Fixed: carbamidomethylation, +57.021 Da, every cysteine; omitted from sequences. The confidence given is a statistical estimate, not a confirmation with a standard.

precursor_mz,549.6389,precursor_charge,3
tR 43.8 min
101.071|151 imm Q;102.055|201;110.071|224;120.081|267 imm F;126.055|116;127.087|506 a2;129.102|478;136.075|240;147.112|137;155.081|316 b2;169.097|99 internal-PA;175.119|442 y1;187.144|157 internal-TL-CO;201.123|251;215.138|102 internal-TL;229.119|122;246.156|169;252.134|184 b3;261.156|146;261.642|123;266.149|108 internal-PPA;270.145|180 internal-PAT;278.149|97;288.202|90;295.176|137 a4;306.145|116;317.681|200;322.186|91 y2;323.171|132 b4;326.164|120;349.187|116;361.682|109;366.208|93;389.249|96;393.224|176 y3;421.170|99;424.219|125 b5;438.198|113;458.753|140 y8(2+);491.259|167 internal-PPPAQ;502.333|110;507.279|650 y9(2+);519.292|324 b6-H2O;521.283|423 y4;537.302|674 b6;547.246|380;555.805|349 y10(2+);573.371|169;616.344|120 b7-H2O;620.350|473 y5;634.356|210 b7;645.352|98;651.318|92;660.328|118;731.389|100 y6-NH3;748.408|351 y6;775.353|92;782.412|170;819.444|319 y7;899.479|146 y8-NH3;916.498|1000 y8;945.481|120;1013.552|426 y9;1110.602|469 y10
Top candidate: GPPATLPPPAQVQAFR, confident
PTMs: none; Molecular formula: C76H119N21O20; Theoretical neutral mass: 1645.8940 Da; Precursor mass error: +0.5 ppm; Matched intensity: 66%; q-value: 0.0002; Protein: Myomesin-3 (MYOM3, Q5VTT5); Protein positions: 597-612; Measured neutral mass: 1645.895 Da

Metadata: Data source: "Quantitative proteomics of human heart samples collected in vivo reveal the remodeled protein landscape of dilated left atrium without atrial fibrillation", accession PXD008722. The analysed material came from Homo sapiens. Sample conditions: material: right atrium biopsy; clinical group: mitral valve regurgitation; fraction: 11. Protease used: trypsin. Fragment spectra were generated by HCD and measured on Q Exactive.